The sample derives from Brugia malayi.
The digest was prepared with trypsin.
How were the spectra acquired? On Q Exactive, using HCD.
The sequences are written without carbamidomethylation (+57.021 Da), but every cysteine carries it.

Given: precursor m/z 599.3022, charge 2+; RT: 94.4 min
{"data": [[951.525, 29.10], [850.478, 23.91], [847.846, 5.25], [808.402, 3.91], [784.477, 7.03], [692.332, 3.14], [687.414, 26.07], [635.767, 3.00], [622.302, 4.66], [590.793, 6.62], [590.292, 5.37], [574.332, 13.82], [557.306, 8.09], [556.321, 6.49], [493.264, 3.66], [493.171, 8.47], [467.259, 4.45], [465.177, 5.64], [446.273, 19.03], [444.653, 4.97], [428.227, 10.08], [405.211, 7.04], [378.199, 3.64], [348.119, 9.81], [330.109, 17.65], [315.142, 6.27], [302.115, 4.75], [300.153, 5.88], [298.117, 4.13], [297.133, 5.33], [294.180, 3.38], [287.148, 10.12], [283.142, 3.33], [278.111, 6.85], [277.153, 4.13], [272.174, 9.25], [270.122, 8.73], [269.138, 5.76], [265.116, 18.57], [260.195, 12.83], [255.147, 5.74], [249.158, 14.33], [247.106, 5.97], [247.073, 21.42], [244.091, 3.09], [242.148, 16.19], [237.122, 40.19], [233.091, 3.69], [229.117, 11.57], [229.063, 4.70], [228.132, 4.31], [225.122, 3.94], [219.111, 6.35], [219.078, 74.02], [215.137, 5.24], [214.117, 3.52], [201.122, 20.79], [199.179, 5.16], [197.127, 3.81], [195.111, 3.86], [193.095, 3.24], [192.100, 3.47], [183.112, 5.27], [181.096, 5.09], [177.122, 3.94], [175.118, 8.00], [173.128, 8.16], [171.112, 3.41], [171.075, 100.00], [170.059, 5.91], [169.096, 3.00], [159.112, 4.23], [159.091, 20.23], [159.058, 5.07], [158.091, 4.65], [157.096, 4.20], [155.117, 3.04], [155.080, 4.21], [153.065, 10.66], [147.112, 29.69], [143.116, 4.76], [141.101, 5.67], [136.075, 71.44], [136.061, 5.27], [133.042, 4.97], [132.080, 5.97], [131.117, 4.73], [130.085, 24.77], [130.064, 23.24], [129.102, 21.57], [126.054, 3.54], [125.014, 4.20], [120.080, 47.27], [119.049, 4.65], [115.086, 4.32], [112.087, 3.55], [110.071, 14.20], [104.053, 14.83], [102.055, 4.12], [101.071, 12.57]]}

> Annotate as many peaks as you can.
147.11 is y1 | 260.20 is y2 | 446.27 is y3 | 574.33 is y4 | 687.41 is y5 | 850.48 is y6 | 951.53 is y7 | 247.07 is b2 | 348.12 is b3 | 129.10 is y1-H2O | 130.09 is y1-NH3 | 556.32 is y4-H2O | 557.31 is y4-NH3 | 467.26 is y7-H2O 2+ | 229.06 is b2-H2O | 330.11 is b3-H2O | 493.17 is b4-H2O | 219.08 is a2 | 590.29 is precursor-H2O 2+ | 378.20 is internal TYI | 405.21 is internal YIQ | 428.23 is internal IQW | 101.07 is Imm-Q | 104.05 is Imm-M | 136.08 is Imm-Y | 159.09 is Imm-W | 590.79 is precursor-H2O 2+ 13C

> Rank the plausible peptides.
1) DMTYIQWLK - 0.99

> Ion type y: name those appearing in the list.
y1, y2, y3, y4, y5, y6 and y7.

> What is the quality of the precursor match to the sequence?
Theoretical m/z = 599.3023, thus error = -0.1 ppm.

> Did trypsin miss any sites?
No missed cleavages.

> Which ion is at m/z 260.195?
The m/z 260.195 peak is y2, meaning the last 2 residues (LK), charge 1+.